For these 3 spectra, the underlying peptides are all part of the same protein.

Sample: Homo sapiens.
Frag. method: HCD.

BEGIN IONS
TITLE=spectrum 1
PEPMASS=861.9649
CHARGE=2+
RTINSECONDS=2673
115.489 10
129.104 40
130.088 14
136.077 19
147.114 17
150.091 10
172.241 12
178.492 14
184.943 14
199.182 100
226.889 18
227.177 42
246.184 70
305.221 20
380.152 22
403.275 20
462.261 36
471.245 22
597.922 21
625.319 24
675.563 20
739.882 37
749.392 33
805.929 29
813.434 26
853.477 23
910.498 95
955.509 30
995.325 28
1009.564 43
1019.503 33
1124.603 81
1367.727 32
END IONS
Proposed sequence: LLEDKDVSVVYSEVK - very high
Ion assignments:
- 129.104: y1-H2O
- 130.088: y1-NH3
- 136.077: imm. Y
- 147.114: y1
- 199.182: a2
- 227.177: b2
- 246.184: y2
- 462.261: y4
- 471.245: b4
- 625.319: y5
- 739.882: y13-H2O++
- 813.434: b7
- 910.498: y8
- 1009.564: y9
- 1124.603: y10
- 1367.727: y12

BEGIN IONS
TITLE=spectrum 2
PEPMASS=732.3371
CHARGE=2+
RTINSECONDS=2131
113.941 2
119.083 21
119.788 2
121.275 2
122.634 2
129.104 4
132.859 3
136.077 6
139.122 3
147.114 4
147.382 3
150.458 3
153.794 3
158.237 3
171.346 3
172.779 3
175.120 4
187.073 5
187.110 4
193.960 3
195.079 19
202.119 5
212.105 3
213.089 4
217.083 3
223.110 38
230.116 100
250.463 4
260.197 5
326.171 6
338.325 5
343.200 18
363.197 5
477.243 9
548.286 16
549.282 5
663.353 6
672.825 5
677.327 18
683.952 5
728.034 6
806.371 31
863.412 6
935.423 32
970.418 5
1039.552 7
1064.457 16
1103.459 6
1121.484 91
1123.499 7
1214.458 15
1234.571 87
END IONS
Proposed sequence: TQLGEEEEANTSR - very high
Ion assignments:
- 175.120: y1
- 187.073: int GE
- 202.119: a2
- 212.105: b2-H2O
- 213.089: b2-NH3
- 230.116: b2
- 326.171: b3-NH3
- 343.200: b3
- 363.197: y3
- 477.243: y4
- 548.286: y5
- 677.327: y6
- 806.371: y7
- 935.423: y8
- 970.418: b9-NH3
- 1064.457: y9
- 1103.459: y10-H2O
- 1121.484: y10
- 1234.571: y11

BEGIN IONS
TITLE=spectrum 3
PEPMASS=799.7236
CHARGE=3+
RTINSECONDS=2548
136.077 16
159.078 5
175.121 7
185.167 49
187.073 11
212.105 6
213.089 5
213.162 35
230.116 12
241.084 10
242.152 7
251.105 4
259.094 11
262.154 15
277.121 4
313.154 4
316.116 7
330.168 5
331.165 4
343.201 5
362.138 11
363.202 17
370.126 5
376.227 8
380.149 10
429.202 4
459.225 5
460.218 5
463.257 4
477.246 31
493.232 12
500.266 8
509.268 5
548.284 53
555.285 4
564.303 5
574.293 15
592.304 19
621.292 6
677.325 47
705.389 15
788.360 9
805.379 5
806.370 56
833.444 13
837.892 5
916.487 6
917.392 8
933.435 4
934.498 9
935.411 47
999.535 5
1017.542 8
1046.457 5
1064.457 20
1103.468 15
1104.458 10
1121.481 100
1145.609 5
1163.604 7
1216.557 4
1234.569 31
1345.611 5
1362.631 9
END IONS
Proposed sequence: LVYSEIQTTQLGEEEEANTSR - very high
Ion assignments:
- 136.077: imm. Y
- 159.078: int GE-CO
- 175.121: y1
- 185.167: a2
- 187.073: int GE
- 212.105: int QT-H2O
- 213.162: b2
- 230.116: int QT
- 241.084: int EE-H2O
- 242.152: int IQ
- 251.105: int YS
- 259.094: int EE
- 262.154: y2
- 313.154: int QTT-H2O
- 316.116: int GEE
- 330.168: int SEI
- 331.165: int QTT
- 343.201: int IQT
- 362.138: int YSE-H2O
- 363.202: y3
- 376.227: b3
- 380.149: int YSE
- 429.202: int LGEE
- 459.225: int QTTQ
- 460.218: y4-NH3
- 463.257: b4
- 477.246: y4
- 493.232: int YSEI
- 548.284: y5
- 574.293: b5-H2O
- 592.304: b5
- 677.325: y6
- 705.389: b6
- 788.360: y7-H2O
- 806.370: y7
- 833.444: b7
- 837.892: y15-H2O++
- 916.487: b8-H2O
- 934.498: b8
- 935.411: y8
- 1017.542: b9-H2O
- 1046.457: y9-H2O
- 1064.457: y9
- 1103.468: y10-H2O
- 1104.458: y10-NH3
- 1121.481: y10
- 1163.604: b10
- 1216.557: y11-H2O
- 1234.569: y11
- 1345.611: y12-NH3
- 1362.631: y12

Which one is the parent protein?
Fc receptor-like protein 4 (FCRL4, Q96PJ5).

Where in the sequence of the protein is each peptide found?
LVYSEIQTTQLGEEEEANTSR (461-481), TQLGEEEEANTSR (469-481), LLEDKDVSVVYSEVK (483-497).

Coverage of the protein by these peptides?
The peptides include 36 of the 515 residues of the protein (7%).